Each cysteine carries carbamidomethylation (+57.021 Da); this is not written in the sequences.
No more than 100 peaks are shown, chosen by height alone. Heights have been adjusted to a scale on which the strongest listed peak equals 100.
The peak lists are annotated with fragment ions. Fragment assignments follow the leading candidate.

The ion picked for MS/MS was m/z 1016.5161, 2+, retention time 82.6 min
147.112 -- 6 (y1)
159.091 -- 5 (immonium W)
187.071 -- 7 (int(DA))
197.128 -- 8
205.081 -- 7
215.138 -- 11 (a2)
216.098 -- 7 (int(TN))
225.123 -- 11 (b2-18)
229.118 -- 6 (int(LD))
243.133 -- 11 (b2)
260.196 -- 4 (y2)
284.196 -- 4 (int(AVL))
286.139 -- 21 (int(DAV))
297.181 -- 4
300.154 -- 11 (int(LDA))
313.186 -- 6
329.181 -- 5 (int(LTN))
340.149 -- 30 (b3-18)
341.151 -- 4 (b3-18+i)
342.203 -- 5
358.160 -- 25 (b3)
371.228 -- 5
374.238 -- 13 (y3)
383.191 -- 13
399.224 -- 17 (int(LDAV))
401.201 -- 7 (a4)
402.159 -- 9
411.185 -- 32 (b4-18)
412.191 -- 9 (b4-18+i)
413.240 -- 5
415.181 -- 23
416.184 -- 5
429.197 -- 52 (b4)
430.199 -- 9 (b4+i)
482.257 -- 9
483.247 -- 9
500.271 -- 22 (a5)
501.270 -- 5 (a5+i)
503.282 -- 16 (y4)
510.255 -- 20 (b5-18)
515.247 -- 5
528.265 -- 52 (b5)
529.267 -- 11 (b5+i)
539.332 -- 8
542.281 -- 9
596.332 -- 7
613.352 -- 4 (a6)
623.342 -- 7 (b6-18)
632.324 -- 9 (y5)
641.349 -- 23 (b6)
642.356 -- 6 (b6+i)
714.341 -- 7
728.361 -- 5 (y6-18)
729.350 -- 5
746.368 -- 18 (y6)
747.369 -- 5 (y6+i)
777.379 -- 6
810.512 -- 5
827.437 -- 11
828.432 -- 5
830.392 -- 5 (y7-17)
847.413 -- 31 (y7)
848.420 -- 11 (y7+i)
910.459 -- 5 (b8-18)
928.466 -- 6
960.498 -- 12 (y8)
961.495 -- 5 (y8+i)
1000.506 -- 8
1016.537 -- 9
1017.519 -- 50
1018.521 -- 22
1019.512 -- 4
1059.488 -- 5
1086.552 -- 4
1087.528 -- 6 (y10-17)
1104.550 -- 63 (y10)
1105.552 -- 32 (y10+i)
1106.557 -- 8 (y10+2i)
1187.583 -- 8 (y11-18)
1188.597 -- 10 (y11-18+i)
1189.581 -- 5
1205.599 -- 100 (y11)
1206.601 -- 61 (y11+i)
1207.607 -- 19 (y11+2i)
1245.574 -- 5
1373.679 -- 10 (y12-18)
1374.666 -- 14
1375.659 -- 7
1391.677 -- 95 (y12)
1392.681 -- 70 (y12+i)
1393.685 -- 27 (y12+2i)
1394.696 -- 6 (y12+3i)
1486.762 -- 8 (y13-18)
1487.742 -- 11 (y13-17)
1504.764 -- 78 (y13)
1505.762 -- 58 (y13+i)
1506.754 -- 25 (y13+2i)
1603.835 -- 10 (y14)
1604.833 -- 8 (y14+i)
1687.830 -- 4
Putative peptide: ELDAVLWTSGLTNEENLK
Reliability: 0.99
Modifications: none | Monoisotopic mass: 2031.0161 Da | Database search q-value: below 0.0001 | Precursor neutral mass: 2031.018 Da

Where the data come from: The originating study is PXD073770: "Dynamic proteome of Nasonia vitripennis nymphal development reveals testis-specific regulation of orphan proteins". The sample under study is from Nasonia vitripennis. The digestion used trypsin. Measurements were performed with Q Exactive HF as the instrument.